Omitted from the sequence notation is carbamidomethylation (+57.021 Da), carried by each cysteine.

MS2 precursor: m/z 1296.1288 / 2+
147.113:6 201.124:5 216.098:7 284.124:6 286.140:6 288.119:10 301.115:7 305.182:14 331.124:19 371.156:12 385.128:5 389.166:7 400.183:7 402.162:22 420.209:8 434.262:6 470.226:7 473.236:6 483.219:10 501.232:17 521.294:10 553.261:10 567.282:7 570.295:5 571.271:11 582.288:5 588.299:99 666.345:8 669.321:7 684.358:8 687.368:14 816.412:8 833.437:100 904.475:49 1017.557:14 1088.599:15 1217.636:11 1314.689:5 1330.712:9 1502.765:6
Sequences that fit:
1. TNDAVVDQAM(ox)AELEALAPSQSTSVK (99%)
Modifications: oxidation on M10; Error: -0.1 ppm; Intensity explained: 56%; Bond coverage: 13 of 24; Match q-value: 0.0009; Measured neutral mass: 2590.243 Da; Residues whose order the peaks leave open: T1-N2, V6-E12, P18-Q20, T22-V24
What each peak is: y1 at 147.113, y4 at 434.262, y5 at 521.294, y8 at 833.437, y9 at 904.475, y10 at 1017.557, y11 at 1088.599, y12 at 1217.636, y13 at 1330.712, b2 at 216.098, b3 at 331.124, b4 at 402.162, b5 at 501.232, y8-NH3 at 816.412, b5-H2O at 483.219, b6-H2O at 582.288, a5 at 473.236, int DAV at 286.140, int NDA at 301.115, int NDAV at 400.183

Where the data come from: The study covers Spodoptera frugiperda and Trichoplusia ni. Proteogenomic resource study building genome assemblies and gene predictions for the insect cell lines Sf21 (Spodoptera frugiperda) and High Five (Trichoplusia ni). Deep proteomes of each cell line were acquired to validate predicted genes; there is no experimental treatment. Conditions of this sample: strain: Sf21; material: cells; extract: tryptic peptides, high pH reversed-phase prefractionated; method: MaxQuant Andromeda peak list, HCD FTMS. The proteins were cleaved with trypsin. These are deconvoluted peaks, so an ion of higher charge, the precursor included, can appear at its 1+ m/z.